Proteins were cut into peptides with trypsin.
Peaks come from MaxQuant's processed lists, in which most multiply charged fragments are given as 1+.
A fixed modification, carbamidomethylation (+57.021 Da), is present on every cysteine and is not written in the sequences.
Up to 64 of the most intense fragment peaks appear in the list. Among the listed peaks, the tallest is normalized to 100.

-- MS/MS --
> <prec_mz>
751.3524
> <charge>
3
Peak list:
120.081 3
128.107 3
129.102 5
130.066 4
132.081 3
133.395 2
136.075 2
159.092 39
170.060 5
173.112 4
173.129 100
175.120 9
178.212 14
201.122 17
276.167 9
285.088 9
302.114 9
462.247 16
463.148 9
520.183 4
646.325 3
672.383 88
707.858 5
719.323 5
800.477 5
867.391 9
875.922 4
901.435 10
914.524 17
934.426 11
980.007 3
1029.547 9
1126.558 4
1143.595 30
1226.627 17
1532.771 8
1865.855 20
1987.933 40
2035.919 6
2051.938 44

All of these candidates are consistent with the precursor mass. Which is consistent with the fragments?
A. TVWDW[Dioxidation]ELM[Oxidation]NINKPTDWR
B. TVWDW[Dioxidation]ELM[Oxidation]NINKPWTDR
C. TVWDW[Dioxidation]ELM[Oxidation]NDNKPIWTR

Option C: TVWDW[Dioxidation]ELM[Oxidation]NDNKPIWTR.

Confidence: 0.85
Matched peaks: 173.129 (a2), 672.383 (y5), 2051.938 (y15), 1987.933 (y15-CH4SO), 159.092 (imm W), 1143.595 (y9), 1865.855 (y14), 914.524 (y7), 1226.627 (y10-CH4SO), 201.122 (b2), 462.247 (y3), 463.148 (int DW[Dioxidation]E), 302.114 (int WD), 276.167 (y2), 1029.547 (y8), 175.120 (y1), 1532.771 (y12), 800.477 (y6), 520.183 (int WDW[Dioxidation]), 1126.558 (y9-NH3), 875.922 (y13 2+)